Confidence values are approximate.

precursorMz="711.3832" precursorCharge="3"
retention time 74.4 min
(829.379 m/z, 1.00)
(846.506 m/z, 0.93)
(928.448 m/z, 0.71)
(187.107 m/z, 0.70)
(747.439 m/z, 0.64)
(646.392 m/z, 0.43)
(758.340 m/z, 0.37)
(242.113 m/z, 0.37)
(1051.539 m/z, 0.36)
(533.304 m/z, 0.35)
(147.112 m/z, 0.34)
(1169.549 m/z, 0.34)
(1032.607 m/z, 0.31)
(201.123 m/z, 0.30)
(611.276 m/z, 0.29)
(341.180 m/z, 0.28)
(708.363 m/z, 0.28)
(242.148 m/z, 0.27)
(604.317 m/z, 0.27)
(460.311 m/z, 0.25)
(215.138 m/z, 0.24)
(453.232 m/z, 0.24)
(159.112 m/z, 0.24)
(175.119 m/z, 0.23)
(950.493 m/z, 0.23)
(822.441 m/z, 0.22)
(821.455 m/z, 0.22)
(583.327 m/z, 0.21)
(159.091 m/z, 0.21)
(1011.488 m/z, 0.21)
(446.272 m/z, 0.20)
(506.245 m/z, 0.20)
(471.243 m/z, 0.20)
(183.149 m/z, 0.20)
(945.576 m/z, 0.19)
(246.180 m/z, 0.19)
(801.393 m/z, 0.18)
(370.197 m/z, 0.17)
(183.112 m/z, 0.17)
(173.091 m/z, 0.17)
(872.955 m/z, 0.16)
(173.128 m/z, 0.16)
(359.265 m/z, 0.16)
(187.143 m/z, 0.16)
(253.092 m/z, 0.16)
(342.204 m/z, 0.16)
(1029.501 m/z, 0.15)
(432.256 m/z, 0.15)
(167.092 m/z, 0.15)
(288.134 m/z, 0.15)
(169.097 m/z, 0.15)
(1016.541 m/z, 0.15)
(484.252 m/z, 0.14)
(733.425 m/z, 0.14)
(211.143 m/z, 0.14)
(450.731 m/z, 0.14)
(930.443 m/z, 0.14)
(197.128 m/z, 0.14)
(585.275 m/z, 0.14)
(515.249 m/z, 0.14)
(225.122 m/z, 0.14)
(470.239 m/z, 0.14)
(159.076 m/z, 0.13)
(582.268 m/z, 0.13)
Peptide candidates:
  [Carbamidomethyl]-TSIHDFAVTASVVTWTLVK	0.65
  TSIH[Carbamidomethyl]DFAVTASVVTWTLVK	0.10
  TSIHD[Carbamidomethyl]FAVTASVVTWTLVK	0.05
Ion assignments (best match): 147.112 y1, 159.076 b1, 159.091 imm W, 159.112 internal SV-CO, 169.097 internal SV-H2O, 173.091 internal TA, 173.128 internal SI-CO, 183.112 internal SI-H2O, 187.107 internal SV, 187.143 internal TL-CO, 197.128 internal TL-H2O, 201.123 internal SI, 215.138 internal TL, 246.180 y2, 253.092 internal HD, 288.134 internal TW, 341.180 b3-H2O, 359.265 y3, 460.311 y4, 506.245 b9-H2O^2, 515.249 b9^2, 585.275 b11-H2O^2, 611.276 b5, 646.392 y5, 747.439 y6, 758.340 b6, 829.379 b7, 846.506 y7, 928.448 b8, 945.576 y8, 1011.488 b9-H2O, 1029.501 b9, 1032.607 y9, 1169.549 b11-H2O

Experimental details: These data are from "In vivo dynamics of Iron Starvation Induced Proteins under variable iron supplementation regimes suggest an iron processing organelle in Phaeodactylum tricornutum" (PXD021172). Species sampled: Phaeodactylum tricornutum. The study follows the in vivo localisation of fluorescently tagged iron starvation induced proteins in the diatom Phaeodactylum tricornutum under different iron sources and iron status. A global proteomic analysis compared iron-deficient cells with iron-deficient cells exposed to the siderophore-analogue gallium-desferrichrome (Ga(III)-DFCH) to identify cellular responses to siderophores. Sample conditions: material: cells. Proteins were cut into peptides with trypsin. Data were collected on Q Exactive Plus.